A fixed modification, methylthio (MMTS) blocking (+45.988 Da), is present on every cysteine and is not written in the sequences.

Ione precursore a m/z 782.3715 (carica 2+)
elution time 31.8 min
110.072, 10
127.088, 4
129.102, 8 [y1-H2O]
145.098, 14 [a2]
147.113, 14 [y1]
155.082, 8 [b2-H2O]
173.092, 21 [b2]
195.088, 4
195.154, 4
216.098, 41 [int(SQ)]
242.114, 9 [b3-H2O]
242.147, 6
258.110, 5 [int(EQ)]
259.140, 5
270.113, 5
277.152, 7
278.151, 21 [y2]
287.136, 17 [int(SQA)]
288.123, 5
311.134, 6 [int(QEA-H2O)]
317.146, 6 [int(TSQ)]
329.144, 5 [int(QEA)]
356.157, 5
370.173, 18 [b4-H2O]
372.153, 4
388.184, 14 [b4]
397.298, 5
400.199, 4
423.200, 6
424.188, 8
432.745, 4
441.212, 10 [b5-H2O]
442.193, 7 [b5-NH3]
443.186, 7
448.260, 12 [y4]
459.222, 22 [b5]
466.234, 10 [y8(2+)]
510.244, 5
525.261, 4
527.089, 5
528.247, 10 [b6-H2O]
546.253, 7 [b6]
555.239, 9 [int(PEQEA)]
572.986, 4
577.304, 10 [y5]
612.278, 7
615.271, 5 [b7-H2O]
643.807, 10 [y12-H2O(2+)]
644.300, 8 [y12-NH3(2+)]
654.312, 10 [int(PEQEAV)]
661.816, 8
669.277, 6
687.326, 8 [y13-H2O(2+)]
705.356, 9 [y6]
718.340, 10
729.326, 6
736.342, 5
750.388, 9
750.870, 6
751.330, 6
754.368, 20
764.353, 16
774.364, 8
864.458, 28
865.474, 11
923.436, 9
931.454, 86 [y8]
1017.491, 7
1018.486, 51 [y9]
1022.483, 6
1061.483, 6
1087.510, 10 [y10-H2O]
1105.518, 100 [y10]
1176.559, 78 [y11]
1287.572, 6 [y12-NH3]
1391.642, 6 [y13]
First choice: ATSQASSPEQEAVMK
P(correct): 99%
Mods: none
Molecular formula: C63H106N18O26S
Share of listed intensity explained: 71%
Bond coverage: 10 of 14
Observed mass: 1562.728 Da
Order taken from the database: A1-T2, S3-Q4, P8-E9, A12-V13

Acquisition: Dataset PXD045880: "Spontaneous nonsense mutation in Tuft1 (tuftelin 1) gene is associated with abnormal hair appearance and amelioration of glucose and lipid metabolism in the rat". The sample material stems from Rattus norvegicus. Conditions of this sample: strain: BXH6 recombinant inbred; material: liver; genotype: wild type. Enzyme: trypsin. The mass spectrometer used was Orbitrap Exploris 480, with HCD as the fragmentation method.